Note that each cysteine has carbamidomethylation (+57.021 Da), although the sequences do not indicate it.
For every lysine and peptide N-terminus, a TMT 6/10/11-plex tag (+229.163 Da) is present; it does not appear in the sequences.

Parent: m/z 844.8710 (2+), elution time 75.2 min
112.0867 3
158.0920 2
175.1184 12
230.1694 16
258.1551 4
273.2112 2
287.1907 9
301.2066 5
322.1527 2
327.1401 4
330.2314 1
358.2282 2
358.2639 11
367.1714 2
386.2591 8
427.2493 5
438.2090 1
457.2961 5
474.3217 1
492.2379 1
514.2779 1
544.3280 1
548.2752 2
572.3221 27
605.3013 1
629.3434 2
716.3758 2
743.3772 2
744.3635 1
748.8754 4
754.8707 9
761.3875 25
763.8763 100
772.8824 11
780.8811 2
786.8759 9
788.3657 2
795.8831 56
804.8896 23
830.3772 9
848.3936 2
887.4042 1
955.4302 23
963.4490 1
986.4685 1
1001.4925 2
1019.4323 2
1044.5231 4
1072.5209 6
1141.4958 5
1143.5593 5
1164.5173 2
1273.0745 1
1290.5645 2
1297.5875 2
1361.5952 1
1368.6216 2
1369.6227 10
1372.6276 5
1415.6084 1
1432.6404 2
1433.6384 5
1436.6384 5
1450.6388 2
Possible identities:
  AGS[Phospho]SNSDGVGGGGTTR (confidence 90%)
Molecular formula: C59[13C]4H107N21[15N]O30P | Precursor error: -5.4 ppm | Bonds covered: 8 of 15 | Order not fixed by the main ion series: S4-N5, S6-D7, G8-V9, G11-T15
Fragment assignments: 112.0867 [immonium R-NH3] | 158.0920 [y1-NH3] | 175.1184 [y1] | 230.1694 [whole tag] | 258.1551 [y2-H2O] | 273.2112 [a1] | 301.2066 [b1] | 330.2314 [a2] | 358.2282 [b2] | 427.2493 [b3-H3PO4] | 514.2779 [b4-H3PO4] | 548.2752 [y6] | 605.3013 [y7] | 743.3772 [y9-H2O] | 744.3635 [y9-NH3] | 761.3875 [y9] | 795.8831 [precursor-H3PO4++] | 830.3772 [b7-H3PO4] | 887.4042 [b8-H3PO4] | 963.4490 [y11] | 986.4685 [b9-H3PO4] | 1164.5173 [y13] | 1290.5645 [y15-H3PO4]

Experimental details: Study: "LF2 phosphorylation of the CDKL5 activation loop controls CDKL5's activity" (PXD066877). The analysed material came from Chlamydomonas reinhardtii. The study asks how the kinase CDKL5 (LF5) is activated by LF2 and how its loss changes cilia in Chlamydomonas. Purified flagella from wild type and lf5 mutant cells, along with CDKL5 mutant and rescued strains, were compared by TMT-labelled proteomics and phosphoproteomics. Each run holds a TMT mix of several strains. Sample conditions: method: TMT 6-plex, Q Exactive Plus. Proteolytic enzyme: trypsin. How were the ions fragmented? By HCD.